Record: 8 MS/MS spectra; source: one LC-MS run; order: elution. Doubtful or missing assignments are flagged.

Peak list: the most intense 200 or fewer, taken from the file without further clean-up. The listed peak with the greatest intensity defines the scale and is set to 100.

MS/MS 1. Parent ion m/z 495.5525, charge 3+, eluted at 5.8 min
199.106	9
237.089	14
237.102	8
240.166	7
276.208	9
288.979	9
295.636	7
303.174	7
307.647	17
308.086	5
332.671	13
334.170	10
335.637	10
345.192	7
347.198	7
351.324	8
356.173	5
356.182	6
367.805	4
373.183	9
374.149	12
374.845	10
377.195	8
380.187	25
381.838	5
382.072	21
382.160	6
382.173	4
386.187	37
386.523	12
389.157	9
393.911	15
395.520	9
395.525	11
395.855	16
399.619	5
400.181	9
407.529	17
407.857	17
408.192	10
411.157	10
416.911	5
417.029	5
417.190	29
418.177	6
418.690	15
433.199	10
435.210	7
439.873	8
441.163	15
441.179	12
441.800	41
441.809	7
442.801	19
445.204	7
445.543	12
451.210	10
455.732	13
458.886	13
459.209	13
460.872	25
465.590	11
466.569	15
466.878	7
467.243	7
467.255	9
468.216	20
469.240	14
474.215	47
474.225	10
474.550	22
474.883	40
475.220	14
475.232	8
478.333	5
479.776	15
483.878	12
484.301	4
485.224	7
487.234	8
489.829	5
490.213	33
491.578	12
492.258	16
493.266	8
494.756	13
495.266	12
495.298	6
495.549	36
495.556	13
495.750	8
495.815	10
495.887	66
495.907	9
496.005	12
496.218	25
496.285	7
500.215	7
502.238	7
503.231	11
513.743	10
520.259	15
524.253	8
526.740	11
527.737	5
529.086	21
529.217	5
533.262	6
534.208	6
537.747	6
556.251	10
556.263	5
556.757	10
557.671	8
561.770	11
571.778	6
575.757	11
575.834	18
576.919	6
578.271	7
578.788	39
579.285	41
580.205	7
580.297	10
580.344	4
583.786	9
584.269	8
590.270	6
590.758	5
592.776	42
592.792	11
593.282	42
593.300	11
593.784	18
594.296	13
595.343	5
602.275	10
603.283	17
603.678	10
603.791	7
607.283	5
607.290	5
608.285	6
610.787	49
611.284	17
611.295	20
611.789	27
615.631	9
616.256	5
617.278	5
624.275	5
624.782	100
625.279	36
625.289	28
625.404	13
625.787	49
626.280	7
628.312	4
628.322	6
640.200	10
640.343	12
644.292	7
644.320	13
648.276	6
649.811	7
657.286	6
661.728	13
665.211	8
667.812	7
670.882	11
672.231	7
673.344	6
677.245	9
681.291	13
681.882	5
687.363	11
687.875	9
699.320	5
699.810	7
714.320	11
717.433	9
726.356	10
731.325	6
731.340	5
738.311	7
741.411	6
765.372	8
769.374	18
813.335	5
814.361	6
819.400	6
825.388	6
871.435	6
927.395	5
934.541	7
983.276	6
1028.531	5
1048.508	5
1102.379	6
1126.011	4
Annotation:
237.089	y2
374.149	y3
731.325	y7
373.183	b3
607.283	b5
527.737	b9^2
556.251	b10^2
624.782	b11^2
814.361	y8-CH4SO
502.238	b4-H2O
503.231	b4-NH3
295.636	b5-NH3^2
441.179	b8-NH3^2
681.291	b12-H2O^2
345.192	a3
579.285	a5
474.215	parent-CH4SO^3
495.549	parent^3
474.550	parent-CH4SO^3+i
556.757	b10^2+i
625.279	b11^2+i
625.289	b11^2+i
Top candidate: RESFSM[Oxidation]GSRGHMS [0.75]

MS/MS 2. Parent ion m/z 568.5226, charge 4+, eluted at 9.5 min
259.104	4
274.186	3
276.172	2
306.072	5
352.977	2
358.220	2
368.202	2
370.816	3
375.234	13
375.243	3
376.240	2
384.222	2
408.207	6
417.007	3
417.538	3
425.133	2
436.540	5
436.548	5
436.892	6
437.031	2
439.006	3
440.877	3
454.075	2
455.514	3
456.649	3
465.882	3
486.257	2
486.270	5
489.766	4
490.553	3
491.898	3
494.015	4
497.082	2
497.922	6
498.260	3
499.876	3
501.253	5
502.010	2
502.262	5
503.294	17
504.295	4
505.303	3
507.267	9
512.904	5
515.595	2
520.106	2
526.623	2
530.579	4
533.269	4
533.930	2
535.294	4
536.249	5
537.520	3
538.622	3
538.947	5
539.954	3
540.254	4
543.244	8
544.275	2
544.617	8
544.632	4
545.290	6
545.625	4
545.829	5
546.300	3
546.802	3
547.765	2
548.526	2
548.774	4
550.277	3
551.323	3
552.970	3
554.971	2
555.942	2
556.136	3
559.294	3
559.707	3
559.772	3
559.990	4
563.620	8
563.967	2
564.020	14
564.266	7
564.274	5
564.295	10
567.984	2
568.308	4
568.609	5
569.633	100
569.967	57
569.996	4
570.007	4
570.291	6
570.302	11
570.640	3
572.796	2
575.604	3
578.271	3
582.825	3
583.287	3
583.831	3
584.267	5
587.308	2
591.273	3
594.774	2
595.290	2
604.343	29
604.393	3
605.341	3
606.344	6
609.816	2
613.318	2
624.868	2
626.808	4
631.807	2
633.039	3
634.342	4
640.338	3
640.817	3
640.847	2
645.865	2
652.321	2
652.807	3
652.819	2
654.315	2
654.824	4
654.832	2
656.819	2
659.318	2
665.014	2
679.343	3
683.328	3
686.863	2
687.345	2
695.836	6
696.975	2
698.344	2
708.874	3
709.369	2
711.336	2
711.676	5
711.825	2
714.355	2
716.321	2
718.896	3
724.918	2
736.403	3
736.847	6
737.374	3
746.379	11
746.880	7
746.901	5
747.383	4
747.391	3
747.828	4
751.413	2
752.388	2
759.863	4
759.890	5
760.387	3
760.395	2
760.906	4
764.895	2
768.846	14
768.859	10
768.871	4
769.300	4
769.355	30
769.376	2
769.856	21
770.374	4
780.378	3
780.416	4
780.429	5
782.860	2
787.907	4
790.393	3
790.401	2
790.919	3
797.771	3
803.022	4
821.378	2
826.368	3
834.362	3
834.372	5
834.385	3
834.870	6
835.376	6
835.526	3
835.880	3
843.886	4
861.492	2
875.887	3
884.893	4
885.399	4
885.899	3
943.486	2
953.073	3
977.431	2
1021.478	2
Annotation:
274.186	y2
375.234	y3
503.294	y4
604.343	y5
1021.478	y10
533.269	b8^2
417.538	b10^3
654.315	b11^2
436.548	b11^3
711.336	b13^2
768.846	b14^2
512.904	b14^3
834.372	b15^2
884.893	b16^2
486.270	y4-NH3
587.308	y5-NH3
594.774	y12-H2O^2
875.887	b16-H2O^2
564.020	parent-H2O^4
564.266	parent-NH3^4
376.240	y3+i
504.295	y4+i
564.274	parent-H2O^4+i
605.341	y5+i
834.870	b15^2+i
835.376	b15^2+2i
835.880	b15^2+3i
885.399	b16^2+i
885.899	b16^2+2i
Top candidate: M[Oxidation]QSQRRVYGQGGGDMTQTRV [0.90]
Mods: oxidation on M1 | Stretches of unproven order: M1-Y8, G9-Q10, R19-V20

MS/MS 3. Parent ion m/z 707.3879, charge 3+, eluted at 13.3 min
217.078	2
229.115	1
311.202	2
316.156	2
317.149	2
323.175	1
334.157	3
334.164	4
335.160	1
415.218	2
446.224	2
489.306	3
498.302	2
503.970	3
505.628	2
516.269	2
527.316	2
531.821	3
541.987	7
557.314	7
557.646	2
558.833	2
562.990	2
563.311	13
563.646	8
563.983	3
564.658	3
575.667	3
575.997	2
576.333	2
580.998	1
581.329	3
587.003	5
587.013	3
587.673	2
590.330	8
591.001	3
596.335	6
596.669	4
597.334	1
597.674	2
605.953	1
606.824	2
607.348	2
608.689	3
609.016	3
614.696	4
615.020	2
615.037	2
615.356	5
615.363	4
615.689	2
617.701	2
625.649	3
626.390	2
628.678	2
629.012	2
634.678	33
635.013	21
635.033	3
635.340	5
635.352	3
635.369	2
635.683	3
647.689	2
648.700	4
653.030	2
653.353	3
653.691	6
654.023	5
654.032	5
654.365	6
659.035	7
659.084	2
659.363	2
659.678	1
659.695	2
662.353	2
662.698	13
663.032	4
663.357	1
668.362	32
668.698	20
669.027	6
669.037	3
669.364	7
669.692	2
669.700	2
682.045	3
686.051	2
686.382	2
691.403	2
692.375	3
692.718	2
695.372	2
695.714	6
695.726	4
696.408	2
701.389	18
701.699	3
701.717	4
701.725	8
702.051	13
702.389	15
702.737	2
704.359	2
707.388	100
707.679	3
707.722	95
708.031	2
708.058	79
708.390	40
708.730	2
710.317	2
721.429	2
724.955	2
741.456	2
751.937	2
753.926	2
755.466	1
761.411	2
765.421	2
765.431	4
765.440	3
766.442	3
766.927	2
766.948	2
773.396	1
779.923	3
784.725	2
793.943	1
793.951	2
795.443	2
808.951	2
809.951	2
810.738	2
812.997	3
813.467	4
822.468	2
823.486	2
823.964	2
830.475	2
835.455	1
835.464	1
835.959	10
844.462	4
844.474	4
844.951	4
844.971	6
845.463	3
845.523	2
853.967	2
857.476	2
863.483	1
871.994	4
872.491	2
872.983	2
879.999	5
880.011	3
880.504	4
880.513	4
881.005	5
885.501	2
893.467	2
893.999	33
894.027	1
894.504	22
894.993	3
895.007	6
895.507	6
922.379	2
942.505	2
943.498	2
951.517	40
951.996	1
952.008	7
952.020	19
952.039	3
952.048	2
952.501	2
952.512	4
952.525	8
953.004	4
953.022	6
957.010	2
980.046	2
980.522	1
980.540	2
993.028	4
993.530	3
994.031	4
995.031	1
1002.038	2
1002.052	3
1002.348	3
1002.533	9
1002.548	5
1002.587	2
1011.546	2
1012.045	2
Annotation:
334.164	y3
857.476	y16^2
653.030	y18^3
558.833	b9^2
765.431	b13^2
793.943	b14^2
844.462	b15^2
893.999	b16^2
951.517	b17^2
1002.038	b18^2
316.156	y3-H2O
415.218	y4-H2O
516.269	y5-H2O
835.464	b15-H2O^2
835.959	b15-NH3^2
885.501	b16-NH3^2
942.505	b17-H2O^2
993.028	b18-H2O^2
701.389	parent-H2O^3
701.699	parent-NH3^3
707.388	parent^3
701.717	parent-H2O^3+i
701.725	parent-H2O^3+i
707.722	parent^3+i
708.058	parent^3+2i
708.390	parent^3+3i
844.971	b15^2+i
894.504	b16^2+i
895.007	b16^2+2i
895.507	b16^2+3i
952.020	b17^2+i
993.530	b18-H2O^2+i
994.031	b18-H2O^2+2i
Top candidate: YDKRGIVRKVNAEGTVDTV [0.90]
Mods: none | Species: Mus musculus | Stretches of unproven order: D2-K3, R4-K9, V10-E13

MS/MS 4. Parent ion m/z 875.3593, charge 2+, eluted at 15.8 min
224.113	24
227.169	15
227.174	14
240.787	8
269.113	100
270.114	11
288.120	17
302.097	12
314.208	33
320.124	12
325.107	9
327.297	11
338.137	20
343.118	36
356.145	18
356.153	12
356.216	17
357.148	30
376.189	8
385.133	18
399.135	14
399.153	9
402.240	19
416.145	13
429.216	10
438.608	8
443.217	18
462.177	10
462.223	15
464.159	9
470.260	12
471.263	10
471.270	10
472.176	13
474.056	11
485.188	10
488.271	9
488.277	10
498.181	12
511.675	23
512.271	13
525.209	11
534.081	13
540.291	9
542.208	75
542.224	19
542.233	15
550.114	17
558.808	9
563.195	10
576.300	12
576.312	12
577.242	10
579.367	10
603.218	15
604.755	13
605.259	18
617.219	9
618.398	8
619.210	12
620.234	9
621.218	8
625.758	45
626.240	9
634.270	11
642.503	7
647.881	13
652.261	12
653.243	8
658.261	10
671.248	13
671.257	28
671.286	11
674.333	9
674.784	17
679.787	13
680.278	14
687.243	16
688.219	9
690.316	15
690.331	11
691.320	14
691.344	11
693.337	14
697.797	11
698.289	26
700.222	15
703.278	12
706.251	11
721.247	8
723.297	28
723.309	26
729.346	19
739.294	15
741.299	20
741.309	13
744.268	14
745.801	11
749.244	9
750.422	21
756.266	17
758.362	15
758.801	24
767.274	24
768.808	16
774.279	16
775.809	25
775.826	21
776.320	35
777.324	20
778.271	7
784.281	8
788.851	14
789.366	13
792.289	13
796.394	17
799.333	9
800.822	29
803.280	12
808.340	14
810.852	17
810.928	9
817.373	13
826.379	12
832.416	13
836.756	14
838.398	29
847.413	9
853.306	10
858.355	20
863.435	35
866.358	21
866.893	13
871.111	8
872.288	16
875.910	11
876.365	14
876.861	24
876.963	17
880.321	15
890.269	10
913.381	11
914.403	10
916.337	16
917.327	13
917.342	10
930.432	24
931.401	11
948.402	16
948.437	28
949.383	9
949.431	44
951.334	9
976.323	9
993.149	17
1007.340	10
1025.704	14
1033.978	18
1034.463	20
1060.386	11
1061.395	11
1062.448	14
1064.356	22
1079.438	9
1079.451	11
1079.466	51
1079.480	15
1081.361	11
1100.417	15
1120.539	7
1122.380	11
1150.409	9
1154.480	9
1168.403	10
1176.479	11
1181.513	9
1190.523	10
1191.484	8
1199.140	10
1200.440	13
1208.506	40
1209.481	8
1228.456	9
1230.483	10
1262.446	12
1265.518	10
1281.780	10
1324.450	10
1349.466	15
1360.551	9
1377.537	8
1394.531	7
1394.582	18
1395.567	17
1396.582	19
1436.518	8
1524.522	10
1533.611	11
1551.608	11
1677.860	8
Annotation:
269.113	y2
356.145	y3
485.188	y4
542.208	y5
671.248	y6
916.337	y8
1060.386	y10
1262.446	y12
1349.466	y13
1436.518	y14
227.174	b2
314.208	b3
488.271	b5
690.331	b7
948.437	b10
1079.466	b11
1208.506	b12
1265.518	b13
1394.582	b14
338.137	y3-H2O
653.243	y6-H2O
784.281	y7-H2O
470.260	b5-H2O
729.346	b8-H2O
930.432	b10-H2O
931.401	b10-NH3
1062.448	b11-NH3
1191.484	b12-NH3
1377.537	b14-NH3
1551.608	b16-NH3
866.358	parent-H2O^2
270.114	y2+i
917.342	y8+i
1061.395	y10+i
Top candidate: IISSSSDGSNMEGESSY [0.99]
Mods: none | Species: Mus musculus | Stretches of unproven order: S6-D7, G8-S9, S16-Y17

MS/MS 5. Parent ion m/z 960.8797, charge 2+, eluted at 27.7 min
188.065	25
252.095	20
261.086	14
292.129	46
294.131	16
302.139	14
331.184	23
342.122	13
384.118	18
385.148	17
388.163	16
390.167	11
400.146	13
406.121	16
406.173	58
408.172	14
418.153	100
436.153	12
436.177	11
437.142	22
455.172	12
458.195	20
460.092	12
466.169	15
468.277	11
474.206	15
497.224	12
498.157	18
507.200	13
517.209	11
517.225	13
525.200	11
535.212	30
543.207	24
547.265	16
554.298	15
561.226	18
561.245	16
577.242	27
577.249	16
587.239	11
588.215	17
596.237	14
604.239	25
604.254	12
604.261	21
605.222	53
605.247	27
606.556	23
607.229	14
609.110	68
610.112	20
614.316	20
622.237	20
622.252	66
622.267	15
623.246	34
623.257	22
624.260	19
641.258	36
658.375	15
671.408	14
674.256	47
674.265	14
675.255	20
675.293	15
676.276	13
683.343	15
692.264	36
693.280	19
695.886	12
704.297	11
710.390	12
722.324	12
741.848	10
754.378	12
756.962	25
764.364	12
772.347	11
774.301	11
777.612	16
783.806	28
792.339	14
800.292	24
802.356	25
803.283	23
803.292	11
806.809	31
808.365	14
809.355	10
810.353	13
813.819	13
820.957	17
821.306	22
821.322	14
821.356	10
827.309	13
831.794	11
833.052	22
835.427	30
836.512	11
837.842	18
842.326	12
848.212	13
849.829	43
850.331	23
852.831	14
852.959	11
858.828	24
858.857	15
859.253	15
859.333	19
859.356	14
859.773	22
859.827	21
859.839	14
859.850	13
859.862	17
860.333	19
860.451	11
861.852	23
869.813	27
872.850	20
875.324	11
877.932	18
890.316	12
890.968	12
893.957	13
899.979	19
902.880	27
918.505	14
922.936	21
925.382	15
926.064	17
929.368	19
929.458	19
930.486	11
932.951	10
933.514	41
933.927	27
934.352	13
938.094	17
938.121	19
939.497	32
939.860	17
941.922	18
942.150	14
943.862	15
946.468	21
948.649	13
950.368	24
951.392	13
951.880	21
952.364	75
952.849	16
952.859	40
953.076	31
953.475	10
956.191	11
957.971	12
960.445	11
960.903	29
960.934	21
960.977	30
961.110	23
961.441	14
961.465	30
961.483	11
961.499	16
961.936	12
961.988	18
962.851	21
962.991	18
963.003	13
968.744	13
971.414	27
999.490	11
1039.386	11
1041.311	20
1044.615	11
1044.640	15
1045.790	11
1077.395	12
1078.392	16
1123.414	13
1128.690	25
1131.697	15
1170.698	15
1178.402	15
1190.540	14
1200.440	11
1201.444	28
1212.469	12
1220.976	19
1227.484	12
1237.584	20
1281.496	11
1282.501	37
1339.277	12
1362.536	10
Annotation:
292.129	y2
406.173	y3
535.212	y4
622.252	y5
971.414	y8
561.226	b8
692.264	b9
821.306	b10
950.368	b11
1200.440	b13
388.163	y3-H2O
517.209	y4-H2O
604.239	y5-H2O
605.222	y5-NH3
704.297	y6-NH3
1212.469	y10-NH3
385.148	b6-H2O
543.207	b8-H2O
674.256	b9-H2O
803.283	b10-H2O
1281.496	b14-H2O
951.880	parent-H2O^2
952.364	parent-NH3^2
623.257	y5+i
675.255	b9-H2O+i
952.859	parent-NH3^2+i
Top candidate: GGSGSGSAMEEYSVSENSW [0.90]
Mods: none | Species: Mus musculus | Stretches of unproven order: G1-A8, Y12-S13, S18-W19

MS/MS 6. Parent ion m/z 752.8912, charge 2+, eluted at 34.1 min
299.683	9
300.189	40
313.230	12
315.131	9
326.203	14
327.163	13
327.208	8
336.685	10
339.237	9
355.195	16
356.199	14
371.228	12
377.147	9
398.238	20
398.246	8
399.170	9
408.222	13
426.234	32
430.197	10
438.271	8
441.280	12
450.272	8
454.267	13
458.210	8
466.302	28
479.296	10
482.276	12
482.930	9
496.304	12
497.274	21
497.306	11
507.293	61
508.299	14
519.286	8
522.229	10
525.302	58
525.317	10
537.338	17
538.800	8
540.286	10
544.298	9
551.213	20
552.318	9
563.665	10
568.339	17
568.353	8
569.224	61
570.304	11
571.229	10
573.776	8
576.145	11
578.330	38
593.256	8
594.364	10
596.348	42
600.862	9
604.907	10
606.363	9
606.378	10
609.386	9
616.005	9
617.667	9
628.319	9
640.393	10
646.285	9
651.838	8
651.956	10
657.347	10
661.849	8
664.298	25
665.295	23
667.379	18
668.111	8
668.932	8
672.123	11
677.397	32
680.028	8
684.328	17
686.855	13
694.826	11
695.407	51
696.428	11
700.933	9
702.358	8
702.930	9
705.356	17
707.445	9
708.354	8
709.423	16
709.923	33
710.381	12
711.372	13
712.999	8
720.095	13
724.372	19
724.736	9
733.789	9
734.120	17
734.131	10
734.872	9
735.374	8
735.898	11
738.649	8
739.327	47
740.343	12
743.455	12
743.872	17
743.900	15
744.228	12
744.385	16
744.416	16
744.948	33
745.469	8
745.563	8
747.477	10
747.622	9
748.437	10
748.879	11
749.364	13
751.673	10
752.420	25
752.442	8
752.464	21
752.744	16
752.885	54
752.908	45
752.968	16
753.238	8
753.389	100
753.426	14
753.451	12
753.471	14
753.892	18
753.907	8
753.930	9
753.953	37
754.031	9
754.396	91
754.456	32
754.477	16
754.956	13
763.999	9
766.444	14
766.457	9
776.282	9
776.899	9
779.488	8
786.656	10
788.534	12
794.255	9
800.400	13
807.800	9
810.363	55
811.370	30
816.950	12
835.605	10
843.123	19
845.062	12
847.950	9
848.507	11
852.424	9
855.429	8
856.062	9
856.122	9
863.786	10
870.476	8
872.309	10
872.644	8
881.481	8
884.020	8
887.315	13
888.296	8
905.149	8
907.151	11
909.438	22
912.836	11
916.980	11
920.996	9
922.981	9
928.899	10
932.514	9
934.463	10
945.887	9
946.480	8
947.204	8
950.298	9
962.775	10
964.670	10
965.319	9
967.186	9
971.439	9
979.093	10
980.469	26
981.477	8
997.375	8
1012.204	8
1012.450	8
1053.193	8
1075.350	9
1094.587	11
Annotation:
569.224	y5
739.327	y7
810.363	y8
909.438	y9
980.469	y10
327.163	b4
426.234	b5
525.302	b6
596.348	b7
695.407	b8
766.444	b9
551.213	y5-H2O
664.298	y6-H2O
408.222	b5-H2O
507.293	b6-H2O
578.330	b7-H2O
677.397	b8-H2O
748.437	b9-H2O
398.238	a5
497.306	a6
743.872	parent-H2O^2
752.885	parent^2
355.195	internal SAPV
466.302	internal PVVAV
537.338	internal PVVAVA
508.299	b6-H2O+i
811.370	y8+i
981.477	y10+i
Top candidate: ASAPVVAVAGLGDSYQ [0.90]
Mods: none | Species: Mus musculus | Stretches of unproven order: A1-P4, G10-L11, G12-Q16

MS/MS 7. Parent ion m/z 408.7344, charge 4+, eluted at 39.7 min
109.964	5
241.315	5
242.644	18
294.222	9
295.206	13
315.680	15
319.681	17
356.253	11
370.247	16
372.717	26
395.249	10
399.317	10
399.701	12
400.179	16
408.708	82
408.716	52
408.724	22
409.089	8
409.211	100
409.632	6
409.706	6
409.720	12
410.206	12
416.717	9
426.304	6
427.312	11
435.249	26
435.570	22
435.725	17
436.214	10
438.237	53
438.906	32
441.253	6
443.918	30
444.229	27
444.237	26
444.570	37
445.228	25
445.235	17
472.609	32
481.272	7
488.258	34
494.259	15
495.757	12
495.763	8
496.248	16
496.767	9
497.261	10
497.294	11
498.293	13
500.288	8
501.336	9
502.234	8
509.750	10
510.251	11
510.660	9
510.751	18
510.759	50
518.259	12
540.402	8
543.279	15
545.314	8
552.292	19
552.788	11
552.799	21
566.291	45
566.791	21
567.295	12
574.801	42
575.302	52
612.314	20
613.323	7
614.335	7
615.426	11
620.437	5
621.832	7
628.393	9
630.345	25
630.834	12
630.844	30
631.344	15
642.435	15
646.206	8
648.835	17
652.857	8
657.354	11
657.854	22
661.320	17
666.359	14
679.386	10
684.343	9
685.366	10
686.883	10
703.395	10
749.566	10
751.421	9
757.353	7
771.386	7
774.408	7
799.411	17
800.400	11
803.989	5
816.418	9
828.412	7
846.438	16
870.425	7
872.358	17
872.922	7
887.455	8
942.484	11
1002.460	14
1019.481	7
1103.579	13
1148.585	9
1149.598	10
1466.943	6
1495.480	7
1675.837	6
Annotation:
501.336	y5
630.345	b5
315.680	b5^2
816.418	b7
887.455	b8
444.229	b8^2
509.750	b9^2
566.291	b10^2
444.237	b12^3
395.249	b3-NH3
399.701	b7-H2O^2
870.425	b8-NH3
621.832	b11-NH3^2
657.354	b12-NH3^2
444.570	b12^3+i
510.251	b9^2+i
566.791	b10^2+i
567.295	b10^2+2i
631.344	b5+i
Top candidate: RVRMSADAMLKALLG [0.90]
Mods: none | Species: Mus musculus | Stretches of unproven order: R1-S5, A6-D7, K11-A12, L13-G15

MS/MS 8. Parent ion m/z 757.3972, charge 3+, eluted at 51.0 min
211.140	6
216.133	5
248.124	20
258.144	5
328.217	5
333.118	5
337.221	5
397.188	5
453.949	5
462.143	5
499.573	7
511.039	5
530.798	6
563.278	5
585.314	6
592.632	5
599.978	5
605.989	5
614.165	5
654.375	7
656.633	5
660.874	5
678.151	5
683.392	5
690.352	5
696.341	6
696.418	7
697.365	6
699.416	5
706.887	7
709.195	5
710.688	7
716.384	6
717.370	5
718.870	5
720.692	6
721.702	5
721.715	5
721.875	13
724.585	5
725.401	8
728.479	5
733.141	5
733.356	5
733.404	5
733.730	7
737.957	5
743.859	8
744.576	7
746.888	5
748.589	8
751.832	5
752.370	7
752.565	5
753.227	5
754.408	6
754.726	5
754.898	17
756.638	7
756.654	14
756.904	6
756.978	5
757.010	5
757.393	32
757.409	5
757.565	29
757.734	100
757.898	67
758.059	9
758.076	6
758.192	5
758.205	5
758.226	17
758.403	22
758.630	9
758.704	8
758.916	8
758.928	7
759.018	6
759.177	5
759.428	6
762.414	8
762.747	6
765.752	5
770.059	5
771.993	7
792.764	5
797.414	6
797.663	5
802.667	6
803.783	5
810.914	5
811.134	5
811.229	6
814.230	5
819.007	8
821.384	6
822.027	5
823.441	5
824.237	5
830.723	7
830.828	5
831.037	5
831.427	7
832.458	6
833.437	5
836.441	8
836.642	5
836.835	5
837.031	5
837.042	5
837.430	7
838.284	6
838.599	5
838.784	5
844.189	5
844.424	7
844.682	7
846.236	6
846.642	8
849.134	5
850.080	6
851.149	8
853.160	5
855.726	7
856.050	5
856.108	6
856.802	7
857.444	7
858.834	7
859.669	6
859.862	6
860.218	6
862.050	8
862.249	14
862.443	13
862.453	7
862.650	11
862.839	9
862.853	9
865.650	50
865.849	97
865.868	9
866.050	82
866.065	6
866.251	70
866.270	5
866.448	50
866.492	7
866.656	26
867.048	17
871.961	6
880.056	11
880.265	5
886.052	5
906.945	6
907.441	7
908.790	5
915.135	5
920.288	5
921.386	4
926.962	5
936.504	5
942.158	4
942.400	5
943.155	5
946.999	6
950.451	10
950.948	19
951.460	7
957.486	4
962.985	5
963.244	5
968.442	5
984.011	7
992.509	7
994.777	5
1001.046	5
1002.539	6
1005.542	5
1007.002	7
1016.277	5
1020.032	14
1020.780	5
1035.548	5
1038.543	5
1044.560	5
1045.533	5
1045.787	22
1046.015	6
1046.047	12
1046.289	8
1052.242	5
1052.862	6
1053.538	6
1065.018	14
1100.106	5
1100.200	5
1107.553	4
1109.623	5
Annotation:
821.384	y7
950.451	y8
836.441	b7
992.509	b8
660.874	b11^2
725.401	b12^2
1045.533	y9-H2O
716.384	b6-NH3
1053.538	b18-NH3^2
951.460	y8+i
Top candidate: RKFCVVCRKSLEVPAFRCE [0.60]

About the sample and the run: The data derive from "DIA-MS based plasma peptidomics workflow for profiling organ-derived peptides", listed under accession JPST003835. organism=Mus musculus. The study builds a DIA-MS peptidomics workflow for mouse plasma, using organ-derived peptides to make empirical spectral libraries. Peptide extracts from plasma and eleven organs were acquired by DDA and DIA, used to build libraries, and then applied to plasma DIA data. Sample conditions: material: muscle; extract: endogenous peptide extract. Prep note: protease digestion skipped. The spectra were recorded on timsTOF HT.